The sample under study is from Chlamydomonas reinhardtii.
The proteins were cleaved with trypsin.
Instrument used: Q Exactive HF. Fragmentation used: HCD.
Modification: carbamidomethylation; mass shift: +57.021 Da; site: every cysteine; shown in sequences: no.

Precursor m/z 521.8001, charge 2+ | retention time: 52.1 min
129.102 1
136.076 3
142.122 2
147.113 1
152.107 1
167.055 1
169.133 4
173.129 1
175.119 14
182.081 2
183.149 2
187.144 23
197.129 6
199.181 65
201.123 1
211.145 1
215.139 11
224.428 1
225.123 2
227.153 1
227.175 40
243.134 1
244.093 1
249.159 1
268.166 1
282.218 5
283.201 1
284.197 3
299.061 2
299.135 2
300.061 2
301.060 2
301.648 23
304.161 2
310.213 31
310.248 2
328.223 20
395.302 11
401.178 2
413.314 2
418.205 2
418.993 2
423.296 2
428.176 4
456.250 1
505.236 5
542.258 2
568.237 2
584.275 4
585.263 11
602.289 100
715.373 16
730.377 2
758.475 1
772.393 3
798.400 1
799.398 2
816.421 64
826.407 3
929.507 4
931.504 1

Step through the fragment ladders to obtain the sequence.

Given a precursor m/z of 521.8001 and a charge of 2+, the neutral mass equals 1041.586 Da.

y ladder (C-terminus first), start = water + proton (19.018):
y1 175.119: +156.101 = R
y2 304.161: +129.042 = E
y3 418.205: +114.044 = N
y4 505.236: +87.031 = S
y5 602.289: +97.053 = P
y6 715.373: +113.084 = L/I
y7 816.421: +101.048 = T
y8 929.507: +113.086 = L/I
Interval from the last y ion to the full peptide (MH+): 113.09 = L/I

b ions in order from the N-terminus, measured from a proton (1.007):
b2 227.175: +226.168 = perhaps L/I + L/I
b3 328.223: +101.048 = T

The peptide in the match is LLTLPSNER, at 1041.582 Da by calculation. Note that the steps do not separate L from I.

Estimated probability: 99%
Explained peaks: y5 at 602.29, a2 at 199.18, y7 at 816.42, b2 at 227.18, b3-H2O at 310.21, y5(2+) at 301.65, internal LT-CO at 187.14, b3 at 328.22, y6 at 715.37, y1 at 175.12, y5-NH3 at 585.26, internal LT at 215.14, internal LT-H2O at 197.13, y4 at 505.24, internal PSNE at 428.18, y8 at 929.51, y5-H2O at 584.28, y3-NH3 at 401.18, internal LP-CO at 183.15, internal PSN at 299.14, b4-H2O at 423.30, y7-NH3 at 799.40, y2 at 304.16, y3 at 418.21, y8-H2O(2+) at 456.25, internal LP at 211.15, internal NE at 244.09